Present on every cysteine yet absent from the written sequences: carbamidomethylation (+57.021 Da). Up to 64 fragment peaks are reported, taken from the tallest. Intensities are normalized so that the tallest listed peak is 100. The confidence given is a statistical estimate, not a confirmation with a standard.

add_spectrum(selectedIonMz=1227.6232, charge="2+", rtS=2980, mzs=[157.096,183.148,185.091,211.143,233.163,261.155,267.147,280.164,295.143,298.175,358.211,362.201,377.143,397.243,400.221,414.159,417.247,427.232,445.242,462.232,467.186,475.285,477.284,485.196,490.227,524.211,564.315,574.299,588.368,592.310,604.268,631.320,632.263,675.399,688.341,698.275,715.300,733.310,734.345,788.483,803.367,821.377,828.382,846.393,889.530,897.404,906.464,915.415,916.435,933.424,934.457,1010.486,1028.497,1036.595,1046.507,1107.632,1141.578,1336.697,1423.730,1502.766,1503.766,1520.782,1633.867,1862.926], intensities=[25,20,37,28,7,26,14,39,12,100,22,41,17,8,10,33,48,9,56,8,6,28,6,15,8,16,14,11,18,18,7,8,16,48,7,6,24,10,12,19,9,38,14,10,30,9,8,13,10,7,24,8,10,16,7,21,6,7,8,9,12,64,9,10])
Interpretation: SPLFFGGDLPSNDAFTLSLLTNK
Probability correct: 0.99
PTMs: none; Chemical formula: C113H172N26O35; Intensity explained: 82%; Bonds covered: 17 of 22; Protein's organism: Flavobacterium johnsoniae; Observed mass: 2453.232 Da; Residues whose order the peaks leave open: S1-P2, G6-D8, N12-D13, N22-K23
Peak annotations: 261.16 y2 +NK | 362.20 y3 +T | 475.29 y4 +L | 588.37 y5 +L | 675.40 y6 +S | 788.48 y7 +L | 889.53 y8 +T | 1036.60 y9 +F | 1107.63 y10 +A | 1336.70 y12 +ND | 1423.73 y13 +S | 1520.78 y14 +P | 1633.87 y15 +L | 1862.93 y18 +GGD | 185.09 b2 +SP | 298.18 b3 +L | 445.24 b4 +F | 592.31 b5 +F | 821.38 b8 +GGD | 934.46 b9 +L | 1502.77 y14-H2O | 1503.77 y14-NH3 | 280.16 b3-H2O | 427.23 b4-H2O | 574.30 b5-H2O | 631.32 b6-H2O | 688.34 b7-H2O | 803.37 b8-H2O | 157.10 a2 | 417.25 a4 | 564.32 a5 | 906.46 a9 | 183.15 int PL-CO | 211.14 int PL | 267.15 int FF-CO | 295.14 int FF | 358.21 int PLF | 377.14 int FGGD | 414.16 int PSND | 485.20 int PSNDA | 632.26 int PSNDAF

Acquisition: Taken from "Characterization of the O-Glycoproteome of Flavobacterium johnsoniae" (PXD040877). Derived from Flavobacterium johnsoniae UW101. Recorded for this sample: strain: UW101; material: soluble fraction; extract: SDS-PAGE gel bands, trypsin digest. Proteolytic enzyme: trypsin. Spectra were acquired on Orbitrap Fusion Lumos.